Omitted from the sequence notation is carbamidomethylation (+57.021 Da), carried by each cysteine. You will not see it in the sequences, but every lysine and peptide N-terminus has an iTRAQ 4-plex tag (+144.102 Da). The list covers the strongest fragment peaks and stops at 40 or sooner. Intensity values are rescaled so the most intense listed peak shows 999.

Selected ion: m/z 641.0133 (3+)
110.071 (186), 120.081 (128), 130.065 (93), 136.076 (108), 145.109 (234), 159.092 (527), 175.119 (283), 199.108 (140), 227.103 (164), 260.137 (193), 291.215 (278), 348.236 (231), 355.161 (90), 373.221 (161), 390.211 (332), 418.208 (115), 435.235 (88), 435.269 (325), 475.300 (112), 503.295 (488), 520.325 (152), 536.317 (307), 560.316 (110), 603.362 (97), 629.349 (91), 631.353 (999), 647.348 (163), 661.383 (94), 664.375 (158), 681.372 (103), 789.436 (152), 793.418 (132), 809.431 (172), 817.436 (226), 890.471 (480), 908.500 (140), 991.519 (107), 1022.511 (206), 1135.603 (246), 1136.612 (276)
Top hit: SSALQWLTPEQTSGK, firm
Formula: C79[13C]6H137N21[15N]2O27
Calculated monoisotopic mass: 1920.0196 Da
Precursor error: -0.8 ppm
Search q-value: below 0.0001
Order not fixed by the main ion series: S1-A3
Annotation:
tag ion	145.11
imm(W)	159.09
internal TP	199.11
internal PE	227.10
y(1)	291.22
y(2)	348.24
internal PEQ	355.16
b(3)	390.21
y(3)	435.27
a(4)	475.30
b(4)	503.30
y(4)	536.32
a(5)	603.36
b(5)	631.35
y(5)-17	647.35
y(5)	664.38
a(6)	789.44
y(6)	793.42
b(6)	817.44
y(7)	890.47
y(8)	991.52

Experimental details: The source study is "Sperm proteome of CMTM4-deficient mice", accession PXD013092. Sample source (organism): Mus musculus. The sample: material: sperm; itraq mix: Cmtm4 knockout and wild type. enzyme=trypsin. Spectra from Q Exactive.